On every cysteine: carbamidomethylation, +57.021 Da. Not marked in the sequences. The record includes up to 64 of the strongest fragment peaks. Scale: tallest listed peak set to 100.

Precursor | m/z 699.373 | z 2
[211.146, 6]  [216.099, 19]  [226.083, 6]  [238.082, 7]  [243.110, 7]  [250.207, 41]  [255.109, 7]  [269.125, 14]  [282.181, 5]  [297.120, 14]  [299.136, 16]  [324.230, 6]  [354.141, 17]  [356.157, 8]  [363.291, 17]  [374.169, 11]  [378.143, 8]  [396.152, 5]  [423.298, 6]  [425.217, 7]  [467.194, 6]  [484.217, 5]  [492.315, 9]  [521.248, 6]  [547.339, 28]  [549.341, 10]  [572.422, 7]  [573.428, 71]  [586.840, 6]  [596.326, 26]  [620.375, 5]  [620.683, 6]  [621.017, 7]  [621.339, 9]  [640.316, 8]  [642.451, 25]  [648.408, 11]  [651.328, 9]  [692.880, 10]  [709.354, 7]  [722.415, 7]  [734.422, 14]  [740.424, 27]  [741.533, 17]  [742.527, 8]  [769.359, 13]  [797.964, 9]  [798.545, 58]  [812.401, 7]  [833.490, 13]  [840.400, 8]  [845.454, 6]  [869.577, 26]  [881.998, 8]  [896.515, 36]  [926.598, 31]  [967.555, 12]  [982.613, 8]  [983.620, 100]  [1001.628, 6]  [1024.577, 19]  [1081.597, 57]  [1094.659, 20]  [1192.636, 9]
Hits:
1) TSQGGAGVS[Phospho]PLLVK[Label:2H(4)] 0.99
Modifications: phosphorylation on S9 and a SILAC label on K14 | Share of listed intensity explained: 65% | Bonds covered: 8 of 13 | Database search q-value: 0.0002 | Protein: Zinc finger protein 827 (ZNF827, Q17R98) | Residues: 510-523 | Observed mass: 1396.731 Da | Order not fixed by the main ion series: T1-Q3, G7-V8, P10-L11, V13-K14
Fragment ions: y(2) (250.207), y(3) (363.291), y(5) (573.428), y(6) (740.424), y(8) (896.515), y(9) (967.555), y(10) (1024.577), y(11) (1081.597), b(4) (374.169), y(6)-98 (642.451), y(6)-18 (722.415), y(8)-98 (798.545), y(9)-98 (869.577), y(10)-98 (926.598), y(11)-98 (983.620), y(11)-98^2 (492.315), y(12)-17 (1192.636), y(12)-18^2 (596.326), b(3)-18 (299.136), b(4)-18 (356.157), b(6)-18 (484.217), PL internal (211.146), SQ internal (216.099), QGG internal (243.110), PLL internal (324.230), S[Phospho]PL internal (378.143), PLLV internal (423.298)

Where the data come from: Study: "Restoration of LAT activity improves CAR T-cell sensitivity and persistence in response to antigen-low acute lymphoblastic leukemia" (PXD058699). Species: Homo sapiens. Sample details: strain: Jurkat (CD22BBz CAR clone) co-incubated with NALM6; material: cells; time: 15 min co-incubation; extract: phosphopeptides (TiO2 and Fe-NTA enrichment); fraction: high pH fraction 11. Proteins were subjected to digestion with trypsin. Which instrument and fragmentation? Q Exactive HF-X and HCD.